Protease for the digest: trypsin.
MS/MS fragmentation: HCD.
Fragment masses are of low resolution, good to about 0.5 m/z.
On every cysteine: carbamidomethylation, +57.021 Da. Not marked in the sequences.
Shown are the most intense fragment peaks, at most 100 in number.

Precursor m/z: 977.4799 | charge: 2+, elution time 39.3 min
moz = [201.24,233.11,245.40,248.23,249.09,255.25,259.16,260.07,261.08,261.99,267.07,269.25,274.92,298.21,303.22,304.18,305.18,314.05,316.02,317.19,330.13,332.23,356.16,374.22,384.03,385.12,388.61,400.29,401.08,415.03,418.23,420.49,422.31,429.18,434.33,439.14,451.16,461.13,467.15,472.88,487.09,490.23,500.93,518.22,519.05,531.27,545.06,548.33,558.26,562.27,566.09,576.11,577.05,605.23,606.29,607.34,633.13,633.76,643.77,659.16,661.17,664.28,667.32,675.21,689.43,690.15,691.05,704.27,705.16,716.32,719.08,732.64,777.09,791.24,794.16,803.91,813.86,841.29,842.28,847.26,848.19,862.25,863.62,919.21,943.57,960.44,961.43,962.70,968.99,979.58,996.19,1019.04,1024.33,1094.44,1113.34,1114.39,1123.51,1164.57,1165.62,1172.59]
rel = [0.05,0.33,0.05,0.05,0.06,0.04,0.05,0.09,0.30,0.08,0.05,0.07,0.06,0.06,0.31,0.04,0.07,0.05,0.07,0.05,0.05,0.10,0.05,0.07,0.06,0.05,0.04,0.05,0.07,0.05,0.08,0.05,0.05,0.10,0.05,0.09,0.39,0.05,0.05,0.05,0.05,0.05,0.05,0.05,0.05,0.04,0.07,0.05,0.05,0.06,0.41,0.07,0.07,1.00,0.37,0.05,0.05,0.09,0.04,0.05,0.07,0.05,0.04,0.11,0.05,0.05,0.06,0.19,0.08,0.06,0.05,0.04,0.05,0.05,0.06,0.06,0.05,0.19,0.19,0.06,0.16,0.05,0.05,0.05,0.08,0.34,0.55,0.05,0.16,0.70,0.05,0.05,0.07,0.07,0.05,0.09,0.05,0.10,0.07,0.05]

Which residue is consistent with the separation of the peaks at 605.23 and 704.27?
Gap of 99.04 observed, consistent with residue mass 99.07 for valine (V).

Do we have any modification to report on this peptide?
No, there is none to report.

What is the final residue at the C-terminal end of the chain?
R (arginine).

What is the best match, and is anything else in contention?
FLAEDITADHHVPAFDR
Assignment confidence: firm, 99%

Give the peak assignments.
m/z 605.23: y5
m/z 704.27: y6
m/z 841.29: y7
m/z 1164.57: y10
m/z 633.76: y11^2
m/z 261.08: b2
m/z 332.23: b3
m/z 461.13: b4
m/z 576.11: b5
m/z 689.43: b6
m/z 1113.34: b10
m/z 675.21: b12^2
m/z 961.43: y8-17
m/z 314.05: b3-18
m/z 558.26: b5-18
m/z 233.11: a2
m/z 606.29: y5+i
m/z 705.16: y6+i
m/z 1165.62: y10+i

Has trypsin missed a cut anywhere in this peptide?
The peptide contains none.

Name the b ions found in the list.
b2, b3, b4, b5, b6, b10 and b12.

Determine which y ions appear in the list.
y5, y6, y7, y10 and y11.

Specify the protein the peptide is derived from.
Molybdopterin molybdenumtransferase (moeA, O31703), residues 38 to 54.